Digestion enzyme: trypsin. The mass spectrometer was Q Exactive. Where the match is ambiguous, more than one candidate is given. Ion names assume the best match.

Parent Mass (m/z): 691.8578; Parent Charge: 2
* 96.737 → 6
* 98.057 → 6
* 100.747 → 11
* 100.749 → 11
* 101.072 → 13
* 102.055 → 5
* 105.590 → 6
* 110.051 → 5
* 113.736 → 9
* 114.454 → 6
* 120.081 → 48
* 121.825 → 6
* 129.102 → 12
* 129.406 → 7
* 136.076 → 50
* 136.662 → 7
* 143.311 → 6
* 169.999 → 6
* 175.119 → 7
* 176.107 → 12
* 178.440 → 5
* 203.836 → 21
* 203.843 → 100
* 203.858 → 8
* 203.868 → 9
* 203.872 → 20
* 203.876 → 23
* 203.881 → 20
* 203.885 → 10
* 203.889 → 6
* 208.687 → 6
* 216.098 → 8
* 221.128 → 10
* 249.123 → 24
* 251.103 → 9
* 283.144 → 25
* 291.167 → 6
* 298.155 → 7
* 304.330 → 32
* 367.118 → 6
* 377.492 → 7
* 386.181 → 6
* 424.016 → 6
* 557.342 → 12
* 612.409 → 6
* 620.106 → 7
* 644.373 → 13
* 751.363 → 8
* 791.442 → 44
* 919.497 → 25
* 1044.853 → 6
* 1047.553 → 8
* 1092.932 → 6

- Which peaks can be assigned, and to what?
    175.119 y1 +R
  557.342 y5
  644.373 y6 +S
  791.442 y7 +F
  919.497 y8 +Q
  1047.553 y9 +Q
  249.123 b2 +FT
  221.128 a2
  101.072 Q immonium
  120.081 F immonium

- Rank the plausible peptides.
  - FTSQQFSPVSVR (prob. 99%)

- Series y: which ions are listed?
  y1, y5, y6, y7, y8 and y9.

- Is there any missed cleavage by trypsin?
  Zero missed sites.

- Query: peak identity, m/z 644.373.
  The identity of the m/z 644.373 peak is y6: the last 6 residues (SPVSVR), charge 1+.

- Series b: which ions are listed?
  b2.